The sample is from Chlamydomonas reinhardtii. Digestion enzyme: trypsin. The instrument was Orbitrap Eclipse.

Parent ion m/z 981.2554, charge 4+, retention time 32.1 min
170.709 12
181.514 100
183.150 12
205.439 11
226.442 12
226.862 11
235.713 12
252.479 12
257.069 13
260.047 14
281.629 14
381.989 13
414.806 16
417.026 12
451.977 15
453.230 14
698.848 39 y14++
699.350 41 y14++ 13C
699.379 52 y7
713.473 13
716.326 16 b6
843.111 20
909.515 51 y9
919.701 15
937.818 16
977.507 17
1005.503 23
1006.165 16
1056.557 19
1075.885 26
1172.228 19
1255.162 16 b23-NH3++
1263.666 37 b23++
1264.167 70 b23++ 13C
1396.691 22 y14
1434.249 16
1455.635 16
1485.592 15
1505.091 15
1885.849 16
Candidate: TLDDRDLKVPISDIM(+15.99)RPGSSLTVPGEGM(+15.99)PLPATPSAR
Match confidence: 60%
Neutral mass: 3920.992 Da